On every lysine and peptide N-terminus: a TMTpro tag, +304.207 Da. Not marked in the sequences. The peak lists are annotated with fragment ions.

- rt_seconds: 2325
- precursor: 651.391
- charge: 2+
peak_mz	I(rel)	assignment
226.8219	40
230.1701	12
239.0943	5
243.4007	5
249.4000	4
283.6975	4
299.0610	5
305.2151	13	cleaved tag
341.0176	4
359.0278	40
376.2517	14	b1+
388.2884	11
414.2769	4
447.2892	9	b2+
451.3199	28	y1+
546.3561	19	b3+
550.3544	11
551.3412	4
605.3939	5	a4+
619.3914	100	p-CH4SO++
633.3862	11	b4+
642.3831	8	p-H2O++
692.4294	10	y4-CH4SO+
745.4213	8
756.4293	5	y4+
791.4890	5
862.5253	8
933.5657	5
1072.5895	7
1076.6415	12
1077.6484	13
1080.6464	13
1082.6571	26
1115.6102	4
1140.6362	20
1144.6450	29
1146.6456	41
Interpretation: AAVSM(+15.99)AK, 98%
Formula: C44[13C]14H102N10[15N]4O16S
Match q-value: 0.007
Neutral mass: 1300.767 Da

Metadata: The proteins underwent trypsin digestion. MS used: Orbitrap Fusion Lumos.